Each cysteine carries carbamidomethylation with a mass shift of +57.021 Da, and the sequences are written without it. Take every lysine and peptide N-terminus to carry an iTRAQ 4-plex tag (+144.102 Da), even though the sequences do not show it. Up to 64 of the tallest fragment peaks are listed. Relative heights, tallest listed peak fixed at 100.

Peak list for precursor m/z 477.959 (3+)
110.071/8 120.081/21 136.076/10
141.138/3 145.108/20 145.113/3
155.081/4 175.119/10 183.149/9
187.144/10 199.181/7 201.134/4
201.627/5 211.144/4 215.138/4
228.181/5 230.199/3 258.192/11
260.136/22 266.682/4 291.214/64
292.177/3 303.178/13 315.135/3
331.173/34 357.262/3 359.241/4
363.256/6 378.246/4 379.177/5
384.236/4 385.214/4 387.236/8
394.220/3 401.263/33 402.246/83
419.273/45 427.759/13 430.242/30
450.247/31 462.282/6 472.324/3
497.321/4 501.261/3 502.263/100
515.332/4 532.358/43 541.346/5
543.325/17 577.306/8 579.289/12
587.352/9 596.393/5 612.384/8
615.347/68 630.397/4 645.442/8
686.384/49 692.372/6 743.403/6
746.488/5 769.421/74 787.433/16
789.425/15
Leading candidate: LEDLATLIQK
Confidence: 0.99
Modified residues: only the fixed ones | Calculated mass: 1430.8588 Da | Bonds covered: 9 of 9 | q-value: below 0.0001 | Protein: Unconventional myosin-Ib (Myo1b, P46735) | Protein positions: 704-713 | Taxon: Mus musculus | Observed mass: 1430.855 Da | Order not shown by the fragments: none
Peak labels:
- intact tag, 145.108
- internal TL-CO, 187.144
- y2-NH3^2+, 201.627
- internal TL, 215.138
- a1, 230.199
- b1, 258.192
- y3^2+, 266.682
- y1, 291.214
- a2, 359.241
- b2, 387.236
- y2-H2O, 401.263
- y2-NH3, 402.246
- y2, 419.273
- b3, 502.263
- y3-NH3, 515.332
- y3, 532.358
- a4, 587.352
- b4, 615.347
- y4, 645.442
- b5, 686.384
- y5, 746.488
- b6-H2O, 769.421
- b6, 787.433

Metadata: This one is from Mus musculus. Recorded for this sample: material: sperm; itraq mix: Cmtm4 knockout and wild type. Enzyme used for proteolysis: trypsin. The instrument in this experiment was Q Exactive.